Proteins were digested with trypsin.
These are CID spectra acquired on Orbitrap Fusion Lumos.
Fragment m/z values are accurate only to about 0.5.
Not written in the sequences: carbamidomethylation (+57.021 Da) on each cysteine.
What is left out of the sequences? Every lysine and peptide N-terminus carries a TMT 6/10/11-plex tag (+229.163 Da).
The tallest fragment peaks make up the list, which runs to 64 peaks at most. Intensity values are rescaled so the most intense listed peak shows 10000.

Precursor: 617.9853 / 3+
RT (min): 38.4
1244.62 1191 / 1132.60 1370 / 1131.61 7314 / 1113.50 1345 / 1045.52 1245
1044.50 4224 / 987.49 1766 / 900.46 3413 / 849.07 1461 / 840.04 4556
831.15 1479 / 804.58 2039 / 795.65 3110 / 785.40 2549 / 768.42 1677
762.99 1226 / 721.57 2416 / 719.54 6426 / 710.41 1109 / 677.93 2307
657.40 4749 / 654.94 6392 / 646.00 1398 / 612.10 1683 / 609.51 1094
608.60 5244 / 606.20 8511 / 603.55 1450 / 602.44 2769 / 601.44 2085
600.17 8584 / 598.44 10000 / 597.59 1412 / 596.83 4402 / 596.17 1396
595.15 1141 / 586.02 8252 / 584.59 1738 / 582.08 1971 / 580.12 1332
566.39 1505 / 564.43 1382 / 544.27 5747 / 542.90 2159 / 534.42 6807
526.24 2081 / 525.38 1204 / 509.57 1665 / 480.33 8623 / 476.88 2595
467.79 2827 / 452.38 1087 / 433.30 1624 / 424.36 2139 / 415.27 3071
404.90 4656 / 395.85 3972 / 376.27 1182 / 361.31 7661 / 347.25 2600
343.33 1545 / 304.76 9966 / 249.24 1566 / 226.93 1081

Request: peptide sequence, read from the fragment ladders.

For precursor m/z 617.9853 and charge 3+: neutral mass 1850.934 Da.

y ladder, read from the C-terminal end, beginning with water plus a proton (19.018):
y 415.27: +396.25 = an unread stretch
y 544.27: +129.00 = E
y 657.40: +113.13 = L/I
y 785.40: +128.00 = Q
y 900.46: +115.06 = D
y 987.49: +87.03 = S
y 1044.50: +57.01 = G
y 1131.61: +87.11 = S
y 1244.62: +113.01 = L/I
Going from the last y ion to the whole peptide (MH+): 607.32 = an unread stretch

b-ion ladder, read starting at the N-terminus, from a single proton (1.007):
b1 343.33: +342.32 = L/I with the terminal +229.16
b2 480.33: +137.00 = H
b4 721.57: +241.24 = possibly L/I + Q

Across the two ladders, b 480.33 to the complement of y 1244.62: 128.00 = Q

Partial sequence: LHQLSGSDQLE<396.25>. Mass does not tell L from I, so L stands for either.

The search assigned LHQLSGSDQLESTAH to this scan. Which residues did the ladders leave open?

Gap 396.25 -> STAH (396.176)
The whole peptide comes to 1850.933 Da, against 1850.934 measured.

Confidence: confident
Marked peaks: b3++ (304.76), b1 (343.33), b4++ (361.31), b5++ (404.90), y4 (415.27), b6++ (433.30), a2 (452.38), b7-H2O++ (467.79), b7++ (476.88), b2 (480.33), b8-H2O++ (525.38), y5-H2O (526.24), b8++ (534.42), y5 (544.27), y11++ (566.39), b9++ (598.44), prec-H2O+++ (612.10), b10-H2O++ (646.00), b10++ (654.94), y6 (657.40), y13-H2O++ (677.93), b11-H2O++ (710.41), b11++ (719.54), b4 (721.57), b12++ (762.99), y7-NH3 (768.42), y7 (785.40), b13-H2O++ (804.58), b14-H2O++ (840.04), b14++ (849.07), y8 (900.46), y9 (987.49), y10 (1044.50), y10 M+1 (1045.52), y11-H2O (1113.50), y11 (1131.61), y11 M+1 (1132.60), y12 (1244.62)